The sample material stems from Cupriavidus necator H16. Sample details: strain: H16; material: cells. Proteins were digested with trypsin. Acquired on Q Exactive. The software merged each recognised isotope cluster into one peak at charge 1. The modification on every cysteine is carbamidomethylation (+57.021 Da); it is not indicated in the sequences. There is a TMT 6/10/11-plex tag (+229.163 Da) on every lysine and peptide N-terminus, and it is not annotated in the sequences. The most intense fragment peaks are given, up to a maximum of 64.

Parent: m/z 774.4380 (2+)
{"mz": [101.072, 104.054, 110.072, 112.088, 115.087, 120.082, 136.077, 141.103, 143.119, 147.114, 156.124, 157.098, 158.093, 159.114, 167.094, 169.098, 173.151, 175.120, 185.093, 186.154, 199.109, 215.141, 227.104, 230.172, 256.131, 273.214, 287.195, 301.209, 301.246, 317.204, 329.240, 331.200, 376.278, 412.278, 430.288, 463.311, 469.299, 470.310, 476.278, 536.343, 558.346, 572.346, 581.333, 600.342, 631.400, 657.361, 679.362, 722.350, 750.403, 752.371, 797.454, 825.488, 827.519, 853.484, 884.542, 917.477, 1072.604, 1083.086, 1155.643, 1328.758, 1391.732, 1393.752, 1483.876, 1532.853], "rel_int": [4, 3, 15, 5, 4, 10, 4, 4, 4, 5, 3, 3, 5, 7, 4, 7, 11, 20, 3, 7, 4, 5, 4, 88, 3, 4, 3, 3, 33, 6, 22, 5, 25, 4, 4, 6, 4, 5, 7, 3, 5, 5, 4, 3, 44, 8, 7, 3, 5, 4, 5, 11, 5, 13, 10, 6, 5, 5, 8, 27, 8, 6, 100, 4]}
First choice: VM(ox)GMGPVPASK
Confidence: 99%
Calculated mass: 1546.8617 Da | Explained intensity: 45% | Cleavages seen: 7 of 10 | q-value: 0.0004 | From protein: Acetyl-CoA acetyltransferase (phaA, P14611) | Position in protein: 288-298 | Protein's organism: Cupriavidus necator | Neutral mass: 1546.861 Da
Peaks accounted for: whole tag (230.172) | y4 (631.400) | a1 (301.246) | y1 (376.278) | b1 (329.240) | b7-CH4SO (853.484) | y7 (884.542) | b5-CH4SO (657.361) | y10-CH4SO (1155.643) | b2 (476.278) | y2 (463.311) | b7 (917.477) | y9 (1072.604) | y6 (827.519) | b3-CH4SO (469.299) | b2-CH4SO (412.278) | b4-CH4SO (600.342) | int(PAS) (256.131) | immonium M (104.054)